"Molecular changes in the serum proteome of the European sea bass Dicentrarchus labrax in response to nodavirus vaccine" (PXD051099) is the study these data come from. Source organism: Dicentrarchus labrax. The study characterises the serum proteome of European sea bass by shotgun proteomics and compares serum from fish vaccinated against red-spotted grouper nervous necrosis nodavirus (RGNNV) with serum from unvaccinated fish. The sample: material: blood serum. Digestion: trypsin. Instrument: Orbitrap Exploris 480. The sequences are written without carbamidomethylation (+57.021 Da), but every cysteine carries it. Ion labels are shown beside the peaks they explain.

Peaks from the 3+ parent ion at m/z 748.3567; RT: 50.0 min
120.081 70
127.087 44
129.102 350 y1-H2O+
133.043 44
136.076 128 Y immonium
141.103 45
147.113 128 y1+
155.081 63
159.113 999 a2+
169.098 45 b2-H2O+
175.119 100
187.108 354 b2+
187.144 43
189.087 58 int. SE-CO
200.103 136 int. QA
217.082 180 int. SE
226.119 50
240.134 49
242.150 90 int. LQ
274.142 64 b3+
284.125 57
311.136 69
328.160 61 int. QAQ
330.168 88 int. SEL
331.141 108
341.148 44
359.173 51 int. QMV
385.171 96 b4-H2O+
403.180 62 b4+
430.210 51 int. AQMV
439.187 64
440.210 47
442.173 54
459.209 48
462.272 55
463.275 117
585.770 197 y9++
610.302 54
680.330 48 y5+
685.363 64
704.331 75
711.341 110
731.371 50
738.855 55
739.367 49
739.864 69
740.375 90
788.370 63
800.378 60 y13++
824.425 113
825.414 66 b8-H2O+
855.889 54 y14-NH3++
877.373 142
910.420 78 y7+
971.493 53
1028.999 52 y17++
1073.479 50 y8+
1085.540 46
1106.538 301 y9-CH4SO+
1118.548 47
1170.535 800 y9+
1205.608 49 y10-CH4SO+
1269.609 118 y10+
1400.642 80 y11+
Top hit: SVSELQAQMVPYTEEM(ox)KEK 0.99
Precursor mass error: -0.7 ppm; Bond coverage: 11 of 18; Protein: Apolipoprotein A-IV (A0A8C4E2Y0); Location: 172-190; Organism: Dicentrarchus labrax